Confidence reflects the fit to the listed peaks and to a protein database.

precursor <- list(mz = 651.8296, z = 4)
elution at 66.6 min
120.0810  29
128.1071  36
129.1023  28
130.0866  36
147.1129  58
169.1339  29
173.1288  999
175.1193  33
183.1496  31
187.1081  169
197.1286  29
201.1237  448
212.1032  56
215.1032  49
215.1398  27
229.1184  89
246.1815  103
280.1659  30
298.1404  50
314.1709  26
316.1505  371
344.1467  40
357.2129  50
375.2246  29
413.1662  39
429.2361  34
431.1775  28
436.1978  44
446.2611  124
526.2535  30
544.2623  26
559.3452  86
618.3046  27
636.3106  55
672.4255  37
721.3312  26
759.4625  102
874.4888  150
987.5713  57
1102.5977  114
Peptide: DVVM(ox)TQTPLSLPVSLGDQASISC(pam)R, 0.35
Annotated peaks: {"y1": 175.1193, "a2": 187.1081, "b2": 215.1032, "b3": 314.1709, "y3": 436.1978, "y5-H2O": 618.3046, "y5": 636.3106}

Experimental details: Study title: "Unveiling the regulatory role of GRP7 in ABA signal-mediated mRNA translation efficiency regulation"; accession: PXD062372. Sample species: Arabidopsis thaliana. Conditions of this sample: material: seedlings, 3 days old; strain: Col-0; genotype: wild type (no FLAG tag); extract: anti-FLAG immunoprecipitate; method: in-gel digest, nanoLC-MS/MS Q Exactive. Proteins were cut into peptides with trypsin. The peptide ions were fragmented by HCD.